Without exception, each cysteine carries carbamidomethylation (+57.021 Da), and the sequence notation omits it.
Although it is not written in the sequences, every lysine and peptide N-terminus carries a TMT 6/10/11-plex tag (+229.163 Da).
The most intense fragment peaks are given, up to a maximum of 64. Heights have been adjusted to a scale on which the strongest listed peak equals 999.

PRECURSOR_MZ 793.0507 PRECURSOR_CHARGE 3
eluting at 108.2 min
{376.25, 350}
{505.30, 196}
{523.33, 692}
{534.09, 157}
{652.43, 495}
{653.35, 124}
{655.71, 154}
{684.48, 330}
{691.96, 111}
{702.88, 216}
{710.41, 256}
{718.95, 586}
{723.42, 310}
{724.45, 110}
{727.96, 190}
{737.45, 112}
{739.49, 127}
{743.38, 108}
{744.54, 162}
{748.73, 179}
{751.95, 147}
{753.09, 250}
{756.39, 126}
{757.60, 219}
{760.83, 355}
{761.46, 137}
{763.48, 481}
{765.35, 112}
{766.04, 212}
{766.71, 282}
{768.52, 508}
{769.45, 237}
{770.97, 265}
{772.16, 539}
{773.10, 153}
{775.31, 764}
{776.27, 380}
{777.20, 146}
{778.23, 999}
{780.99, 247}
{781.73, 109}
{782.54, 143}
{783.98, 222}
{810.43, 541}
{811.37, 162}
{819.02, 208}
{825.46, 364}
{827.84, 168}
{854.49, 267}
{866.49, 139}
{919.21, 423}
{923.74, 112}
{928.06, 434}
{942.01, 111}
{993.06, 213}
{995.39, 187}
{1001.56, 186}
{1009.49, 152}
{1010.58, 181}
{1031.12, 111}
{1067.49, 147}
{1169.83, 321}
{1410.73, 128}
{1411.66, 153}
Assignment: VM(ox)NM(ox)EESNNGSLSAEFK
Probability: 99%
Next best: -
Modified residues: oxidation on M2 and oxidation on M4 | Precursor error: -1.7 ppm | Explained intensity: 44% | Bond coverage: 11 of 16
Assignments:
{376.25, 350} (y1)
{505.30, 196} (y2-H2O)
{523.33, 692} (y2)
{534.09, 157} (unknown)
{652.43, 495} (y3)
{653.35, 124} (y3 isotope)
{655.71, 154} (b9 2+)
{684.48, 330} (b10 2+)
{691.96, 111} (y11 2+)
{702.88, 216} (unknown)
{710.41, 256} (unknown)
{718.95, 586} (b11-H2O 2+)
{723.42, 310} (y4)
{724.45, 110} (y4 isotope)
{727.96, 190} (b11 2+)
{737.45, 112} (b4)
{739.49, 127} (unknown)
{743.38, 108} (unknown)
{744.54, 162} (unknown)
{748.73, 179} (unknown)
{751.95, 147} (unknown)
{753.09, 250} (unknown)
{756.39, 126} (y12 2+)
{757.60, 219} (unknown)
{760.83, 355} (unknown)
{761.46, 137} (unknown)
{763.48, 481} (unknown)
{765.35, 112} (unknown)
{766.04, 212} (unknown)
{766.71, 282} (unknown)
{768.52, 508} (unknown)
{769.45, 237} (unknown)
{770.97, 265} (unknown)
{772.16, 539} (unknown)
{773.10, 153} (unknown)
{775.31, 764} (b12-H2O 2+)
{776.27, 380} (unknown)
{777.20, 146} (unknown)
{778.23, 999} (unknown)
{780.99, 247} (unknown)
{781.73, 109} (unknown)
{782.54, 143} (unknown)
{783.98, 222} (unknown)
{810.43, 541} (y5)
{811.37, 162} (y5 isotope)
{819.02, 208} (b13-H2O 2+)
{825.46, 364} (unknown)
{827.84, 168} (b13 2+)
{854.49, 267} (b14-H2O 2+)
{866.49, 139} (b5)
{919.21, 423} (unknown)
{923.74, 112} (unknown)
{928.06, 434} (b15 2+)
{942.01, 111} (unknown)
{993.06, 213} (unknown)
{995.39, 187} (b6)
{1001.56, 186} (b16 2+)
{1009.49, 152} (unknown)
{1010.58, 181} (y7)
{1031.12, 111} (unknown)
{1067.49, 147} (y8)
{1169.83, 321} (unknown)
{1410.73, 128} (unknown)
{1411.66, 153} (unknown)

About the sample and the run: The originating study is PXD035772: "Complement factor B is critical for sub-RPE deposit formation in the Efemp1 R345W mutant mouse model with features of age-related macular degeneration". Sample organism: Mus musculus. The sample was digested using trypsin. Peptides were fragmented with CID and the spectra were recorded on Orbitrap Fusion Lumos. Expect fragment mass errors of up to 0.5 m/z.